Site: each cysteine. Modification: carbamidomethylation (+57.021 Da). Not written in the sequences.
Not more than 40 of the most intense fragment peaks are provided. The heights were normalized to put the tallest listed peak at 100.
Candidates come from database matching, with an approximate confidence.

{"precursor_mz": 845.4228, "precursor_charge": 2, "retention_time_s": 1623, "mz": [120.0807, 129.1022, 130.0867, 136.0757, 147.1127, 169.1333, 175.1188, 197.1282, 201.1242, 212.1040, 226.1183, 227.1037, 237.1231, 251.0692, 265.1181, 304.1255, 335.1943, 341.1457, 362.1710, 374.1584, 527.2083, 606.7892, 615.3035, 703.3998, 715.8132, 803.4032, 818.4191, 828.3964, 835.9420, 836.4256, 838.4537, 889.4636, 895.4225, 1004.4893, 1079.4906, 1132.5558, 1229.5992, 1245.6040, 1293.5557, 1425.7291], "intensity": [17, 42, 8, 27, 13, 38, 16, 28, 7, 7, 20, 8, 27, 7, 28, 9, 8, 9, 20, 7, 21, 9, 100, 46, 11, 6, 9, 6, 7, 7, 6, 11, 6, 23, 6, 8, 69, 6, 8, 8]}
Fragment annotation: 147.1127 [y1 +K] | 335.1943 [y3 +TS] | 703.3998 [y7] | 818.4191 [y8 +D] | 889.4636 [y9 +A] | 1004.4893 [y10 +D] | 1132.5558 [y11 +Q] | 1229.5992 [y12 +P] | 615.3035 [y12 2+] | 1425.7291 [y14 +PV] | 265.1181 [b2 +TY] | 362.1710 [b3 +P] | 129.1022 [y1-H2O] | 130.0867 [y1-NH3] | 606.7892 [y12-NH3 2+] | 237.1231 [a2] | 169.1333 [PV-CO internal] | 197.1282 [PV internal] | 201.1242 [SI internal] | 226.1183 [PQ internal] | 341.1457 [PQD internal] | 527.2083 [PQDAD internal] | 136.0757 [Imm-Y]
Assignment: TYPVPQDADPASITSK
Certainty: 99%
Modifications: none | Formula: C74H116N18O27 | Mass error: +3.1 ppm | Share of listed intensity explained: 81% | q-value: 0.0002 | Observed mass: 1688.831 Da | Residues the ladder does not order: T1-Y2, P10-I13, T14-S15

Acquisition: Sample organism: Pocillopora acuta. The study asks which coral proteins change at the onset of metamorphosis, from swimming planula to the metamorphosis-committed settler (stage 4). Pools of larvae from distinct brooding Pocillopora acuta parent colonies were sampled at both stages to consider maternal carry-over effects. Sample details: material: whole larvae (pool of 10); time: stage 4 settler. The proteins were cleaved with trypsin. These are HCD spectra acquired on Q Exactive HF.